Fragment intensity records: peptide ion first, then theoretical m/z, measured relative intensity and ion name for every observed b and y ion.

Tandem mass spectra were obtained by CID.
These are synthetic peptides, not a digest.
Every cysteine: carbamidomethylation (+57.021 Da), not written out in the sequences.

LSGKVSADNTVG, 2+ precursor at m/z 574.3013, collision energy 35
-----
(175.1077 4) y2
(201.1234 4) b2
(276.1554 1) y3
(386.2398 19) b4
(390.1983 3) y4
(436.7273 3) b9++
(445.7325 1) y9++
(474.2433 4) y10++
(485.3082 23) b5
(487.2511 74) b10++
(505.2253 9) y5
(517.7593 10) y11++
(536.7853 100) b11++
(643.3774 12) b7
(663.2944 8) y7
(758.4043 13) b8
(762.3629 5) y8
(872.4472 12) b9
(890.4578 1) y9
(947.4792 8) y10
(973.4949 45) b10
(1034.5112 1) y11
-----

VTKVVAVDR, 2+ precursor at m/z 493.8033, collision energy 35
-----
(175.1190 11) y1
(201.1234 5) b2
(230.6293 6) y4++
(290.1459 4) y2
(299.6998 1) b6++
(329.2183 16) b3
(389.2143 11) y3
(393.7452 94) y7++
(406.7475 3) b8++
(428.2867 44) b4
(444.2691 40) y8++
(460.2514 38) y4
(527.3552 14) b5
(559.3198 100) y5
(598.3923 7) b6
(658.3882 83) y6
(697.4607 4) b7
(786.4832 20) y7
(812.4876 11) b8
(887.5309 1) y8
-----

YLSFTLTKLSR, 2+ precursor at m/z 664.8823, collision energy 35
-----
(262.1510 5) y2
(277.1547 13) b2
(364.1867 6) b3
(375.2350 13) y3
(409.7584 6) y7++
(483.2926 14) y8++
(503.3300 13) y4
(511.2551 2) b4
(526.8086 100) y9++
(534.3104 2) b9++
(577.8264 4) b10++
(583.3506 22) y10++
(604.3777 35) y5
(612.3028 2) b5
(717.4617 29) y6
(725.3868 2) b6
(818.5094 41) y7
(826.4345 1) b7
(954.5295 1) b8
(965.5778 19) y8
(1052.6099 61) y9
(1067.6135 5) b9
(1154.6456 3) b10
(1165.6940 1) y10
-----